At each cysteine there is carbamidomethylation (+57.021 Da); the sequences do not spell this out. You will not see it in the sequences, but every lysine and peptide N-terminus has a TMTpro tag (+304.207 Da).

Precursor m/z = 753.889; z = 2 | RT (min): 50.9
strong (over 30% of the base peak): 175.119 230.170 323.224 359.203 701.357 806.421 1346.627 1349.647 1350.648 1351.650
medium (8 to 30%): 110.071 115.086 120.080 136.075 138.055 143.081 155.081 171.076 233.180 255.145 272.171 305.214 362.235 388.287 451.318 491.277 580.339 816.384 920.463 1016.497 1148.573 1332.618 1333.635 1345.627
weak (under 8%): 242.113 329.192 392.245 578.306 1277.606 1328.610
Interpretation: GESLDNLDSPR (prob. 99%)
Modifications: only the fixed ones | Formula: C56[13C]7H104N16[15N]2O24 | Intensity explained: 45% | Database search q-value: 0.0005 | From protein: LIM domain only protein 7 (LMO7, Q8WWI1) | Precursor neutral mass: 1505.763 Da | Stretches of unproven order: L7-D8
Peak annotations: 175.12 y1 | 272.17 y2 | 359.20 y3 | 701.36 y6 | 816.38 y7 | 1016.50 y9 | 362.24 b1 | 491.28 b2 | 578.31 b3 | 806.42 b5 | 920.46 b6 | 1148.57 b8 | 255.15 y2-17 | 305.21 tag ion

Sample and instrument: Sample origin: Homo sapiens. Proteins were proteolysed with trypsin. Fragment spectra were generated by HCD and measured on Orbitrap Exploris 480.